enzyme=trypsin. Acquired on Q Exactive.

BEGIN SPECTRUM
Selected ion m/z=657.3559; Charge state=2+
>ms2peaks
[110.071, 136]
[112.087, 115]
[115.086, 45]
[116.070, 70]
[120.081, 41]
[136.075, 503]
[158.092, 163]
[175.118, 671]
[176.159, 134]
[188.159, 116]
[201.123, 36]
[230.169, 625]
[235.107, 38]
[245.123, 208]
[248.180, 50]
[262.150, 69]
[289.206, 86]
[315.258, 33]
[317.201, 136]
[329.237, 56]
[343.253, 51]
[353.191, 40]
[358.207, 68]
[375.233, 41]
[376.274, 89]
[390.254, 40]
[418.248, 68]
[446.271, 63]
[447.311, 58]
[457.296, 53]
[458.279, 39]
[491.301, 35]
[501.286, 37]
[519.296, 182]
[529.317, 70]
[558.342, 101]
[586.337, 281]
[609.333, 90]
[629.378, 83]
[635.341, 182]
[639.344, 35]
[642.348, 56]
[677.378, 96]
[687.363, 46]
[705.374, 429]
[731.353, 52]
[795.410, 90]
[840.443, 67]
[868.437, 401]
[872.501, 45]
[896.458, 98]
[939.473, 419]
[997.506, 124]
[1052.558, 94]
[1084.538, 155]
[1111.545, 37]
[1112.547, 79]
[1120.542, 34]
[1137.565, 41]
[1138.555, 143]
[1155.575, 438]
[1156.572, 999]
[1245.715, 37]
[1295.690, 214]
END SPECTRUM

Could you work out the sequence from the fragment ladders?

Converting the precursor at m/z 657.3559 (2+) to neutral mass gives 1312.697 Da.

Starting from water plus a proton (19.018), the y series reads from the C-terminus:
y1 175.118: +156.100 = R
y2 262.150: +87.032 = S
y3 375.233: +113.083 = L/I
y4 446.271: +71.038 = A
y5 609.333: +163.062 = Y
y6 795.410: +186.077 = W
y7 896.458: +101.048 = T
y8 997.506: +101.048 = T
The last y ion falls 316.20 short of MH+, which corresponds to S with the terminal +229.16

b ladder, read from the N-terminal end, beginning with a proton (1.007):
b1 317.201: +316.194 = S with the terminal +229.16
b2 418.248: +101.047 = T
b3 519.296: +101.048 = T
b4 705.374: +186.078 = W
b5 868.437: +163.063 = Y
b6 939.473: +71.036 = A
b7 1052.558: +113.085 = L/I
The whole peptide (MH+ - H2O) lies 243.14 above the last b ion, matching a gap that fits R + S (order open)

Record: peptide [TMT6plex]-STTWYALSR, matched; mass 1312.698 Da, calculated. Caveat: nothing in these steps tells L from I.

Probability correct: 99%
Labelled peaks:
175.118,y(1)
262.150,y(2)
375.233,y(3)
446.271,y(4)
609.333,y(5)
795.410,y(6)
896.458,y(7)
997.506,y(8)
317.201,b(1)
418.248,b(2)
519.296,b(3)
705.374,b(4)
868.437,b(5)
939.473,b(6)
1052.558,b(7)
158.092,y(1)-NH3
245.123,y(2)-NH3
358.207,y(3)-NH3
501.286,b(3)-H2O
687.363,b(4)-H2O
289.206,a(1)
390.254,a(2)
491.301,a(3)
677.378,a(4)
840.443,a(5)
201.123,int(LS)
235.107,int(YA)
112.087,immonium R-NH3
136.075,immonium Y
230.169,intact tag